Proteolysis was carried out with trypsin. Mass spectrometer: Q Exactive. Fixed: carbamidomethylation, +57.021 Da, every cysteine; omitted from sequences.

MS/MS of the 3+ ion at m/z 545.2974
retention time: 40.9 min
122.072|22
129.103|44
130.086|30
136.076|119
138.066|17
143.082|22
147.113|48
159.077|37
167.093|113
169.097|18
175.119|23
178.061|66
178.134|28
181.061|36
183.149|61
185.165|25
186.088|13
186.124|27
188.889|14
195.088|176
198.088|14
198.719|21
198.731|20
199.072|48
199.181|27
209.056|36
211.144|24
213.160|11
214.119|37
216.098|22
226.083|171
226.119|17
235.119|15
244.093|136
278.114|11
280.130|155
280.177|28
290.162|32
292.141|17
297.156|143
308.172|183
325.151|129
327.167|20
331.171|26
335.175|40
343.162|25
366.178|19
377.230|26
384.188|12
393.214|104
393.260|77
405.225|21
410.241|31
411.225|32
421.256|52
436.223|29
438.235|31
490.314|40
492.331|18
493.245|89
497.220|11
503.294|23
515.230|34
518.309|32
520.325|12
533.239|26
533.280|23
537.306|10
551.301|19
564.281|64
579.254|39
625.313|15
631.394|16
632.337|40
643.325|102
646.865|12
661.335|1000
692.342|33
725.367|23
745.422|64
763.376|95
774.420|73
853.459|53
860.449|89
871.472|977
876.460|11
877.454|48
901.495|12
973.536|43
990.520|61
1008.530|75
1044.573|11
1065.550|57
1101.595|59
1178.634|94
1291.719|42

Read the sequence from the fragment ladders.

Precursor m/z = 545.2974, charge = 3+, neutral mass = 1632.870 Da.

Reading the y ions from the C-terminus, with water plus a proton (19.018) as the start:
y1 147.113: +128.095 = K
y3 335.175: +188.062 = a gap that fits G + M, or S + T (order open)
y4 436.223: +101.048 = T
y5 493.245: +57.022 = G
y6 564.281: +71.036 = A
y7 661.335: +97.054 = P
y8 774.420: +113.085 = L/I
y9 871.472: +97.052 = P
y10 1008.530: +137.058 = H
y11 1065.550: +57.020 = G
y12 1178.634: +113.084 = L/I
y13 1291.719: +113.085 = L/I
Subtract the last y ion from the whole peptide (MH+): 342.16 = a stretch that the mass alone does not identify

Start at 1.007 (a proton) and follow the b series from the N-terminus:
b2 244.093: +243.086 = a gap that fits D + Q, or E + N, or G + W (order open)
b3 343.162: +99.069 = V

From these steps alone: {243.086}VLLGHPLPAGT{188.062}K. Leu and Ile weigh the same, so both are written L.

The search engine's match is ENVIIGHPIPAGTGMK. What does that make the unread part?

The gap of 243.086 is EN, calculated 243.086.
The gap of 188.062 is GM, calculated 188.062.
The peptide's calculated mass is 1632.866 Da.

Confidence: 0.99
Peaks accounted for:
129.103 y_1-H2O
130.086 y_1-NH3
147.113 y_1
159.077 int. GT
167.093 int. GH-CO
169.097 int. PA
183.149 int. PI-CO
185.165 int. VI-CO
195.088 int. GH
211.144 int. PI
213.160 int. VI
216.098 a_2
226.083 b_2-H2O
226.119 int. PAG
235.119 int. HP
244.093 b_2
292.141 int. GHP
308.172 int. IGH
325.151 b_3-H2O
327.167 int. PAGT
331.171 y_7 2+
335.175 y_3
343.162 b_3
384.188 int. PAGTG
405.225 int. IGHP
421.256 int. IIGH
436.223 y_4
438.235 b_4-H2O
493.245 y_5
515.230 int. PAGTGM
533.280 y_11 2+
537.306 int. PIPAGT
564.281 y_6
643.325 y_7-H2O
661.335 y_7
774.420 y_8
853.459 y_9-H2O
871.472 y_9
990.520 y_10-H2O
1008.530 y_10
1065.550 y_11
1178.634 y_12
1291.719 y_13
Likely also present: AAAIAIGMTDR (2+, m/z 545.29): b_2 143.082, y_1 175.119, b_3 214.119, y_5 579.254, y_6 692.342, y_7 763.376, y_8 876.460